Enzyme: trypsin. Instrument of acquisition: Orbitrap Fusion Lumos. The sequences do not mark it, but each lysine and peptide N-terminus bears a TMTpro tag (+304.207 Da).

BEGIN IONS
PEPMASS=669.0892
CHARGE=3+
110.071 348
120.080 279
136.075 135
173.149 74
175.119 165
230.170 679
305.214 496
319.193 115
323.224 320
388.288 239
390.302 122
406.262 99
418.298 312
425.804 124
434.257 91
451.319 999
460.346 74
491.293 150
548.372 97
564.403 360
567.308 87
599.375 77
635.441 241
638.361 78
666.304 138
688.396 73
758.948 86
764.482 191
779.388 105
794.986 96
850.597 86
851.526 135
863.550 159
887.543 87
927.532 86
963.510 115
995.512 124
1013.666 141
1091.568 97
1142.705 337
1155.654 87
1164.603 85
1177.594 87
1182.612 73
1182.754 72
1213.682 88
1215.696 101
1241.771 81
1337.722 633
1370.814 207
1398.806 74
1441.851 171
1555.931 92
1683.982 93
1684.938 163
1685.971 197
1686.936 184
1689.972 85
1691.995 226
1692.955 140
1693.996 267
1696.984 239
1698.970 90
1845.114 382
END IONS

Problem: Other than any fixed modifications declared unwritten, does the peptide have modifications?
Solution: None.

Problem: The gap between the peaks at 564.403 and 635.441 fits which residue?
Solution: Delta = 71.038; match: alanine (A) (residue mass 71.037).

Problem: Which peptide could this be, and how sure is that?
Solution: {"LKYEVEALK": 0.99}

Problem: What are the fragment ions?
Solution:
Imm-Y: 136.075
cleaved tag: 305.214
a1: 390.302
b1: 418.298
b2^2+: 425.804
y1: 451.319
y2: 564.403
y3: 635.441
y4: 764.482
b2: 850.597
y5: 863.550
b3: 1013.666
b4: 1142.705
y7: 1155.654
b5: 1241.771
b6: 1370.814
b7: 1441.851

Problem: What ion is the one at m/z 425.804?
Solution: m/z: 425.804 | Ion: b2^2+ | Description: the first 2 residues (LK), charge 2+

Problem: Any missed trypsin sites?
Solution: The number of missed sites is 1: after K2.

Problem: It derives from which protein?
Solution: Nuclear distribution protein nudE-like 1 (Ndel1, Q9ERR1), residues 72 to 80.

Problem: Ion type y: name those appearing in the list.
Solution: y1, y2, y3, y4, y5 and y7.